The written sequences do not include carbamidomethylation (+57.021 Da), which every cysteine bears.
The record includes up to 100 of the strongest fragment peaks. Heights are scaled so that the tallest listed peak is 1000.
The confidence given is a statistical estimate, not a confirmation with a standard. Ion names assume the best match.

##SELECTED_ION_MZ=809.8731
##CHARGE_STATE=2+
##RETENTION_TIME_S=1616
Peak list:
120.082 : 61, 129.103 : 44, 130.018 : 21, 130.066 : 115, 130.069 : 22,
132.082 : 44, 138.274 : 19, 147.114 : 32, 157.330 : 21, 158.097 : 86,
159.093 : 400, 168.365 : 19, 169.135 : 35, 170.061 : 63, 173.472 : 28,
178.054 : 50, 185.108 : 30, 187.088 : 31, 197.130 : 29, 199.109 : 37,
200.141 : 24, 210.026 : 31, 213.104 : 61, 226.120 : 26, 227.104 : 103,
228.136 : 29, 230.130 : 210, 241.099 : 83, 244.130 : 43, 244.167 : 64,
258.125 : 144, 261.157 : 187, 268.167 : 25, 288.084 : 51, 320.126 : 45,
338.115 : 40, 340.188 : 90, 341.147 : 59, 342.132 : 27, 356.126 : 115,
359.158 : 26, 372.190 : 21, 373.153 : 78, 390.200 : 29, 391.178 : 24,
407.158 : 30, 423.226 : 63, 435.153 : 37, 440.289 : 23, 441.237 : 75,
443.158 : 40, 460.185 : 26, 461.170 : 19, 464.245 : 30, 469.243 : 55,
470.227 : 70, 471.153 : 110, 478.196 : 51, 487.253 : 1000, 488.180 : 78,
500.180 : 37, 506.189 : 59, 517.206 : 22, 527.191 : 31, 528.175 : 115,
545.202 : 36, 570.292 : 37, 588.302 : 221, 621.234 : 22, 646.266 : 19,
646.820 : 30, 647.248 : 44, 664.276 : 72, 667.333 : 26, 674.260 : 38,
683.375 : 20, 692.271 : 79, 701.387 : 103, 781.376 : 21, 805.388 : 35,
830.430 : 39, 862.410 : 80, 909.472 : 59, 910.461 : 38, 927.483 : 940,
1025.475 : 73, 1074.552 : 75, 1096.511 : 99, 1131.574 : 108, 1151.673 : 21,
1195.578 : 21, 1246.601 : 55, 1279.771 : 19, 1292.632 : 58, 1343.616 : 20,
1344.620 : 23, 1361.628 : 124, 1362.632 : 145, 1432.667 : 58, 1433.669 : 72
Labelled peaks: 120.082 (imm. F) | 129.103 (y1-H2O) | 147.114 (y1) | 159.093 (imm. W) | 199.109 (TP internal) | 227.104 (PE internal) | 230.130 (a2) | 244.130 (y2-NH3) | 258.125 (b2) | 261.157 (y2) | 288.084 (DDG internal) | 320.126 (DGF internal) | 340.188 (PEL internal) | 341.147 (PEN internal) | 372.190 (y3-H2O) | 373.153 (b3) | 390.200 (y3) | 435.153 (DDGF internal) | 441.237 (PELT internal) | 460.185 (a4) | 464.245 (y8++) | 469.243 (y4-H2O) | 470.227 (y4-NH3) | 487.253 (y4) | 488.180 (b4) | 517.206 (a5) | 527.191 (b5-H2O) | 545.202 (b5) | 570.292 (y5-H2O) | 588.302 (y5) | 664.276 (a6) | 667.333 (PELTPE internal) | 674.260 (b6-H2O) | 683.375 (y6-H2O) | 692.271 (b6) | 701.387 (y6) | 830.430 (y7) | 909.472 (y8-H2O) | 910.461 (y8-NH3) | 927.483 (y8) | 1074.552 (y9) | 1131.574 (y10) | 1246.601 (y11) | 1343.616 (y12-H2O) | 1344.620 (y12-H2O 13C) | 1361.628 (y12) | 1362.632 (y12 13C) | 1432.667 (y13) | 1433.669 (y13 13C)
Rank 1: WADDGFPELTPENK
Conf.: firm
Molecular formula: C73H103N17O25; Share of listed intensity explained: 71%; Protein match: Nitrite oxidoreductase subunit A (narG, Q1PZD8); Residues: 143-156; Organism: Kuenenia stuttgartiensis; Precursor neutral mass: 1617.732 Da
Likely also present: VDIPVAYGPAFEGER/2 at m/z 810.41, with 805.388 (y7) | 862.410 (y8) | 1025.475 (y9) | 1096.511 (y10) | 1195.578 (y11) | 1292.632 (y12)

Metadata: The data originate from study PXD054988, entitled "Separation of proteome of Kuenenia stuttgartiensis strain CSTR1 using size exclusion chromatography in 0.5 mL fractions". Sample source (organism): Candidatus Kuenenia stuttgartensis. The digestion used trypsin. Fragmentation by HCD; spectra measured on Orbitrap Fusion.